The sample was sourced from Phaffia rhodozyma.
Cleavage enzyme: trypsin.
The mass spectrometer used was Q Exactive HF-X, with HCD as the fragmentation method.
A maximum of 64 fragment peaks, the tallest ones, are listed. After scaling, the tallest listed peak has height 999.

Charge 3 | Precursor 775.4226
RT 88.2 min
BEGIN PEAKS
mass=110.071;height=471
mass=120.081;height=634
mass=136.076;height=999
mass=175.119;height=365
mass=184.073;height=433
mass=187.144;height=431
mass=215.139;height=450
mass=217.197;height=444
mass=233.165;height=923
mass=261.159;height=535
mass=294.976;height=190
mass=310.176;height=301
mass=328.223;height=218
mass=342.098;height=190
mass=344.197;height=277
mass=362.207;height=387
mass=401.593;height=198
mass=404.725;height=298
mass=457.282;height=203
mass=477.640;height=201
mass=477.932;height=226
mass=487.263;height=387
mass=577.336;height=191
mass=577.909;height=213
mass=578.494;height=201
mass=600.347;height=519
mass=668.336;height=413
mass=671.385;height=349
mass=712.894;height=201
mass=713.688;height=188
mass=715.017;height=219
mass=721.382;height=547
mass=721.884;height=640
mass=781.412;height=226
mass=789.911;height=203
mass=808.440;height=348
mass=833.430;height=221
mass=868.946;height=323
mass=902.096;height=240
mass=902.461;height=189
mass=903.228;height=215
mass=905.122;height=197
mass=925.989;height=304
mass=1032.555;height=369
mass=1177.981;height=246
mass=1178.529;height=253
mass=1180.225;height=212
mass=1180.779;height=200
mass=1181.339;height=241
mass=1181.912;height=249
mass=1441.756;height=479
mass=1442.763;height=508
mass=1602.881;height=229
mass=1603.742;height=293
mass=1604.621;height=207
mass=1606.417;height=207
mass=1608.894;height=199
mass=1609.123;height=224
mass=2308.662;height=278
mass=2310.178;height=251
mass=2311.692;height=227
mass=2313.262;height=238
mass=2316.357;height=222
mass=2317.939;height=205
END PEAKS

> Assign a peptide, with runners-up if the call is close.
FITLLASHPFFEIHALGASPR
Certainty: 99%
Close rivals: n/a

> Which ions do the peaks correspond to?
ion	m/z
a2	233.17
y13^2 M+1	721.88
imm. F	120.08
y13^2	721.38
b2	261.16
y6	600.35
y13 M+1	1442.76
y13	1441.76
imm. H	110.07
b3	362.21
y5	487.26
y19^2	1032.56
y1	175.12
y7	671.39
y8	808.44
y16^2	868.95
y8^2	404.73
b3-18	344.20
y15^2	833.43
int. ITL	328.22
b4-18	457.28
y14^2	789.91